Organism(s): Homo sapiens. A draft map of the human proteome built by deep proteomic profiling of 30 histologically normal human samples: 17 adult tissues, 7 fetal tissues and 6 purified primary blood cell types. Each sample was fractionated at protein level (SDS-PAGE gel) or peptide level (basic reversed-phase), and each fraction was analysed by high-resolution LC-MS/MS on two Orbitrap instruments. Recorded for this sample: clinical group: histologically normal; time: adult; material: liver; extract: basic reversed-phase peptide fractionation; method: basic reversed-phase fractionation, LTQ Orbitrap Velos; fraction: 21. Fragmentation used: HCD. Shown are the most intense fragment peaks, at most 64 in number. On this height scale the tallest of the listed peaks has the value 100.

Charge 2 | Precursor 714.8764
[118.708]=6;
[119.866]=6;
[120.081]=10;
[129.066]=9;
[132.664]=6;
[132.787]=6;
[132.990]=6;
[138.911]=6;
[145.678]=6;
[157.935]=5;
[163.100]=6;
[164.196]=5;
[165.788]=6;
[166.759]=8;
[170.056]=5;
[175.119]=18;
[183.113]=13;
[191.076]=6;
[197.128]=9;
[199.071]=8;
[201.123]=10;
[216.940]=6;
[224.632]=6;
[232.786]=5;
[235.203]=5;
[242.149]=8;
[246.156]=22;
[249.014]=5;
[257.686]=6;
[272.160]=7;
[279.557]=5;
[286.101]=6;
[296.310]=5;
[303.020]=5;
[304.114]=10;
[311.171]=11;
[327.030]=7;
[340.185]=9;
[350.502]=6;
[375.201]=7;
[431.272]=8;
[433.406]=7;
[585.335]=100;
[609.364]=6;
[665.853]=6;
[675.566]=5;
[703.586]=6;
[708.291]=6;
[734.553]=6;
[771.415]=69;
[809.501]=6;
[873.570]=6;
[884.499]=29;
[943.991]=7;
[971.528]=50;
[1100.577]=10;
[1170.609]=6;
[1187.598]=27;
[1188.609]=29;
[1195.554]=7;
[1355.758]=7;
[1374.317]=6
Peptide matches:
1. GALSESLWPIEAR, probability 99%
Mods: none
Calculated monoisotopic mass: 1427.7409 Da
Error: -1.8 ppm
Intensity explained: 62%
Protein match: Beta-ureidopropionase (UPB1, Q9UBR1)
Protein positions: 261-273
Measured neutral mass: 1427.738 Da
Annotated peaks:
b2 129.066
y1 175.119
internal-LS-18 183.113
internal-LS 201.123
b3 242.149
y2 246.156
internal-ALS 272.160
internal-SES-18 286.101
internal-SES 304.114
b4-18 311.171
internal-PIE 340.185
y3 375.201
y5 585.335
y6 771.415
y7 884.499
y8 971.528
y9 1100.577
y10 1187.598
y10 isotope 1188.609